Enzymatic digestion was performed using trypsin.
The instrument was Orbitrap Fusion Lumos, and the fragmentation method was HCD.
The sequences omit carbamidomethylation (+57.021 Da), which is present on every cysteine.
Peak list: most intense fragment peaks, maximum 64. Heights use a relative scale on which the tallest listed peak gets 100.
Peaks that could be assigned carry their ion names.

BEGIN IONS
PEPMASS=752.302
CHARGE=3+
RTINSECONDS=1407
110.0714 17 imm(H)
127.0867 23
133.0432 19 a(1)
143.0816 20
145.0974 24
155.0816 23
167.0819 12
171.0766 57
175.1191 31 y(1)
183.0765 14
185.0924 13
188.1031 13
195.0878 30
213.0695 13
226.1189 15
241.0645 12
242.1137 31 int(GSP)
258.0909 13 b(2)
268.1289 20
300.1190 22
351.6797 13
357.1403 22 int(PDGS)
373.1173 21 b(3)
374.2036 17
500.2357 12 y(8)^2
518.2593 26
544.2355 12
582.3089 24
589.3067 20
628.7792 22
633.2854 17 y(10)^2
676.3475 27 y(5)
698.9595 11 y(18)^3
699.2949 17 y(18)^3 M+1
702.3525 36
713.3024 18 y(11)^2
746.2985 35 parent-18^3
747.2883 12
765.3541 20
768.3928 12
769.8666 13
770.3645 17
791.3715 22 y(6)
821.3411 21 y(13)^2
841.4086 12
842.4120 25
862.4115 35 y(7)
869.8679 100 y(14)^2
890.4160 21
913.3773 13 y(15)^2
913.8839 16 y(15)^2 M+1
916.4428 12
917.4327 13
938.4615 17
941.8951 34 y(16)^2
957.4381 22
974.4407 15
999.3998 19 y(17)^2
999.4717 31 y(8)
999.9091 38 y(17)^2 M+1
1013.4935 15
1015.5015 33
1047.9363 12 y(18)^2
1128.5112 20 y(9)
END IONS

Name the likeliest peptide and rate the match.
1) CPDGSPSECHEHADCVLER (confidence 0.99)